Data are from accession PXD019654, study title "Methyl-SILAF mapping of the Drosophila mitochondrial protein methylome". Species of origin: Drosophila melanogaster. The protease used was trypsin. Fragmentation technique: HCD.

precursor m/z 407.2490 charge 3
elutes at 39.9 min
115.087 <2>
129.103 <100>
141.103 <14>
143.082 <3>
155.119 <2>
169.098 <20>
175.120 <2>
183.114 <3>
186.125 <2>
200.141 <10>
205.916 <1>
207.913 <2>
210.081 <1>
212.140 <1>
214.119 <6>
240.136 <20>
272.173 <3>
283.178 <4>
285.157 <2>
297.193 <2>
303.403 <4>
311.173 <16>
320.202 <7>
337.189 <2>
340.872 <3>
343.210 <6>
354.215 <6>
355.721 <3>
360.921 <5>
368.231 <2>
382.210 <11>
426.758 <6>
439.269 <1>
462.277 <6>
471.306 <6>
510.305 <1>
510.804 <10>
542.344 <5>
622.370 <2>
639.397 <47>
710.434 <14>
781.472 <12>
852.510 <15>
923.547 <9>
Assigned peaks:
- 175.120: y1
- 272.173: y2
- 343.210: y3
- 471.306: y4
- 542.344: y5
- 639.397: y6
- 320.202: y6++
- 710.434: y7
- 355.721: y7++
- 781.472: y8
- 852.510: y9
- 426.758: y9++
- 923.547: y10
- 462.277: y10++
- 510.804: y11++
- 340.872: y11+++
- 200.141: b2
- 297.193: b3
- 368.231: b4
- 439.269: b5
- 510.305: b6
- 622.370: y6-NH3
- 183.114: b2-NH3
- 115.087: internal-AA-CO
- 141.103: internal-PA-CO
- 143.082: internal-AA
- 169.098: internal-PA
- 214.119: internal-AAA
- 240.136: internal-PAA
- 285.157: internal-AAAA
- 311.173: internal-PAAA
- 382.210: internal-PAAAA
Call: AKPAAAAPAKAPR 99%
Monoisotopic mass: 1218.7197 Da; Precursor mass error: +4.5 ppm; Share of listed intensity explained: 67%; Backbone bonds with an ion: 11 of 12; From protein: dihydrolipoyllysine-residue acetyltransferase (Dlat, Q9VM14); Protein positions: 265-277; Stretches of unproven order: A1-K2